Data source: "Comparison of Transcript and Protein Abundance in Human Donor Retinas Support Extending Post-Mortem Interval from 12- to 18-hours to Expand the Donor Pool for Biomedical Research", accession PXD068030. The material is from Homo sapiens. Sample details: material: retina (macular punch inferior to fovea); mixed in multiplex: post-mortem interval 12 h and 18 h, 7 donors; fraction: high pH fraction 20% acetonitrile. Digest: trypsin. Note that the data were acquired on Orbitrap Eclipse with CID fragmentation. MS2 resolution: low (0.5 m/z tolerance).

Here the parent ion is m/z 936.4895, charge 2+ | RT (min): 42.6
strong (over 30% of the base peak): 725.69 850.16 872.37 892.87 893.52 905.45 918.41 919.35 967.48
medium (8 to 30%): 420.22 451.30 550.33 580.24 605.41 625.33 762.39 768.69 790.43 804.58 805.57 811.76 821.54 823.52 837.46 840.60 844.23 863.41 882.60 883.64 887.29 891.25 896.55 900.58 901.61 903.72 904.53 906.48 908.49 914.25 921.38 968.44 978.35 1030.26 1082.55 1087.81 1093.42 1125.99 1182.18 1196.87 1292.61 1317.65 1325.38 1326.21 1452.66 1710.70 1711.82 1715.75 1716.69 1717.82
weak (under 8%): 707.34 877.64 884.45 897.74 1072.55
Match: [TMTpro]-DC[Carbamidomethyl]PLN[Deamidated]AEAASSK[TMTpro] - probable, 95%
Modified residues: a TMTpro tag on the N-terminus, carbamidomethylation on C2, deamidation on N5 and a TMTpro tag on K12
Molecular formula: C66[13C]14H132N16[15N]4O28S
Share of listed intensity explained: 24%
From protein: AP-1 complex subunit beta-1 (AP1B1, Q10567)
Residues: 865-876
Taxon: Homo sapiens
Measured neutral mass: 1870.964 Da
Order taken from the database: P3-L4, E7-A9
Peak labels: 420.22: b1; 451.30: y1; 580.24: b2; 625.33: y3; 762.39: a4; 790.43: b4; 877.64: a5; 896.55: y6; 897.74: y6 isotope; 905.45: b5; 906.48: b5 isotope; 967.48: y7; 968.44: y7 isotope; 1082.55: y8; 1292.61: y10; 1317.65: b10-NH3; 1452.66: y11